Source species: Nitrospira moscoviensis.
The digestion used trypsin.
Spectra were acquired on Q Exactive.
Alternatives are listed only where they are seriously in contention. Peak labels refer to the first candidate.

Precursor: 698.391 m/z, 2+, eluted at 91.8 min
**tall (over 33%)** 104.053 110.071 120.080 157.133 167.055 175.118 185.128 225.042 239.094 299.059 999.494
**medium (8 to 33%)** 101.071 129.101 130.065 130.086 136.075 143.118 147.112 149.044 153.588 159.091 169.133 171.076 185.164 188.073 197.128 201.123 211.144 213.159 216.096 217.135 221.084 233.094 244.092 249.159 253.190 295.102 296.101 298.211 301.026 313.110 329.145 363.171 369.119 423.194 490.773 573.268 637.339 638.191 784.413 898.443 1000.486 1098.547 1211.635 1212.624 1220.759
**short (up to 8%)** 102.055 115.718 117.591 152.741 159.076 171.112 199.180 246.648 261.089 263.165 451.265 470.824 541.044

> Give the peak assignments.
175.118 (y1), 451.265 (y3), 637.339 (y4), 784.413 (y5), 898.443 (y6), 999.494 (y7), 1098.547 (y8), 1211.635 (y9), 185.128 (b2), 298.211 (b3), 157.133 (a2), 120.080 (imm(F)), 136.075 (imm(Y)), 159.091 (imm(W))

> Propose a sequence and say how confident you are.
1. AILVTNFWYIR, 0.99

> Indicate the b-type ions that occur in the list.
b2 and b3.

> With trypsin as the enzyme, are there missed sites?
None were missed.

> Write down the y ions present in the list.
y1, y3, y4, y5, y6, y7, y8 and y9.

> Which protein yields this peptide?
Putative Peptidase U62, TldE-like (NITMOv2_4830, A0A0K2GJR6), residues 358 to 368.